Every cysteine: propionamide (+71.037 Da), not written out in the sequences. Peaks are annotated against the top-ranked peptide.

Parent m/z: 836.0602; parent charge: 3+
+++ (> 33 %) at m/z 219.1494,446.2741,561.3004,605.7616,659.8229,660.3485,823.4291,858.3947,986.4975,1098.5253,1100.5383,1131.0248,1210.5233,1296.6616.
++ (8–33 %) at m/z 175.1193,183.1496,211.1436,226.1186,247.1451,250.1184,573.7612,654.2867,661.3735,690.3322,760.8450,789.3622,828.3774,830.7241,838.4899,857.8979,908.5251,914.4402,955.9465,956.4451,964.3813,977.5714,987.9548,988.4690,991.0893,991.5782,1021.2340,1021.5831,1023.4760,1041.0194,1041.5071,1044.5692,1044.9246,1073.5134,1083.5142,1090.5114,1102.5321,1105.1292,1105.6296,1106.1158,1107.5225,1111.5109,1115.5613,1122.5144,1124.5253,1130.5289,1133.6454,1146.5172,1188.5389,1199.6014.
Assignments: y1 at 175.1193, a2 at 219.1494, b2 at 247.1451, y4 at 446.2741, y5 at 561.3004, b11++ at 605.7616, b12++ at 654.2867, b14++ at 760.8450, y14++ at 789.3622, y7 at 823.4291, y15++ at 857.8979, y15++ iso1 at 858.3947, y16++ at 914.4402, y8 at 986.4975, y17++ at 987.9548, b10 at 1073.5134, y9-NH3 at 1083.5142, y20-CH4SO++ at 1098.5253, y9 at 1100.5383, y20++ at 1130.5289, y20++ iso1 at 1131.0248, b11-CH4SO at 1146.5172, y10 at 1199.6014, b11 at 1210.5233, y11 at 1296.6616
Rank 1: FVDGLM(ox)IHSGDPVNYYVDTAVR plus a sodium ion in place of a proton (+21.982 Da), site not determined
ID confidence: 90%
Taxon: Homo sapiens
Neutral mass: 2505.159 Da

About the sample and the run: Sample: Homo sapiens. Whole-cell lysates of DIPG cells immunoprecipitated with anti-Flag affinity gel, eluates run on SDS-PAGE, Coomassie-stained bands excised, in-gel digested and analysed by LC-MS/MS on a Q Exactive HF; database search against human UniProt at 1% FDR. Peptides were generated by digestion with trypsin. Spectra from Q Exactive HF, fragmentation method HCD.